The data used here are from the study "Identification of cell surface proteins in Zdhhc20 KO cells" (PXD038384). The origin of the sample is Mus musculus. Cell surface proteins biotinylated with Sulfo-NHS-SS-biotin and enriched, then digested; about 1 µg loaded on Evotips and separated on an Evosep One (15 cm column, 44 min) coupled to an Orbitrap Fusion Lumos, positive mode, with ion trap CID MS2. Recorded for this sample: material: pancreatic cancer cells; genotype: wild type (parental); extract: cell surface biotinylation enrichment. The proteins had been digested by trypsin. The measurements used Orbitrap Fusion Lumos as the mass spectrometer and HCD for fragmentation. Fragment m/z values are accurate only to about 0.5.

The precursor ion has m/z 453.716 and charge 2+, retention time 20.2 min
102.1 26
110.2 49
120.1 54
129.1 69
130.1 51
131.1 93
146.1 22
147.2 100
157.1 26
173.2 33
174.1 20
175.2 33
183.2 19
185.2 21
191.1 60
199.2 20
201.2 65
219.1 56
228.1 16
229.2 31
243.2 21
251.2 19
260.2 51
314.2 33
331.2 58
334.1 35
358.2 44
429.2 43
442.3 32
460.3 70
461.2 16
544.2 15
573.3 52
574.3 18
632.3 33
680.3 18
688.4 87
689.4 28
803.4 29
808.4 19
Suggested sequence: CDDLEALK
Est. probability: 99%
Chemical formula: C37H63N9O15S
Calculated mass: 905.4164 Da
Share of listed intensity explained: 47%
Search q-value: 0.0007
Protein's organism: Mus musculus
Measured neutral mass: 905.417 Da
Peak assignments: 147.2 (y1), 260.2 (y2), 331.2 (y3), 460.3 (y4), 573.3 (y5), 688.4 (y6), 803.4 (y7), 219.1 (b2), 334.1 (b3), 129.1 (y1-H2O), 243.2 (y2-NH3), 191.1 (a2), 461.2 (y4 isotope), 574.3 (y5 isotope), 689.4 (y6 isotope)